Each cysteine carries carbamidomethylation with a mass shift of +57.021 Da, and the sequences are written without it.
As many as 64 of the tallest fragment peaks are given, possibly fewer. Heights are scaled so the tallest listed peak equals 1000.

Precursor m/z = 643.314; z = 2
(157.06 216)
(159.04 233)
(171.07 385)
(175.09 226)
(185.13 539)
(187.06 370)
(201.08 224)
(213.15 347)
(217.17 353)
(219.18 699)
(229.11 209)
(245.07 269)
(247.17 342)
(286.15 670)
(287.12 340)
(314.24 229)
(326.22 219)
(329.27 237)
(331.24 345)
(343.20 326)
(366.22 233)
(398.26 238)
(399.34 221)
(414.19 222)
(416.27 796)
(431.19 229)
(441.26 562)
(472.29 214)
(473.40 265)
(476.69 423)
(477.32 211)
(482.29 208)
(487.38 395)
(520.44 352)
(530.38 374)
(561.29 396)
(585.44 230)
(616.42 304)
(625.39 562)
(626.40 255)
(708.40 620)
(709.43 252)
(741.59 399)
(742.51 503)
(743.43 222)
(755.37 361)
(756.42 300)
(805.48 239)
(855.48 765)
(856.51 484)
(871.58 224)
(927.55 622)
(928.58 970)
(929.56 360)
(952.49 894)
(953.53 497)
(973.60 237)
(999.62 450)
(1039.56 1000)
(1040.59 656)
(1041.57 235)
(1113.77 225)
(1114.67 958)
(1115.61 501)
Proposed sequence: FVSPFFDDGVR
Estimated confidence: 99%
Molecular formula: C61H84N14O17 | Calculated mass: 1284.6139 Da | Residues the ladder does not order: F1-V2, G9-V10
Annotated peaks:
* 1039.56 = y9
* 952.49 = y8
* 855.48 = y7
* 219.18 = a2
* 1040.59 = y9 13C
* 708.40 = y6
* 953.53 = y8 13C
* 856.51 = y7 13C
* 476.69 = y8^2
* 561.29 = y5
* 520.44 = y9^2
* 331.24 = y3
* 247.17 = b2
* 709.43 = y6 13C
* 314.24 = y3-NH3
* 431.19 = b4
* 175.09 = y1
* 229.11 = b2-H2O

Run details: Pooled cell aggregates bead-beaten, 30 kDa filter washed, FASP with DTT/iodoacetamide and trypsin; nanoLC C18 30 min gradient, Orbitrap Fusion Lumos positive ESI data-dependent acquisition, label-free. Proteolytic enzyme: trypsin. MS instrument: Orbitrap Fusion Lumos | fragmentation: HCD. Fragment m/z values are accurate only to about 0.5.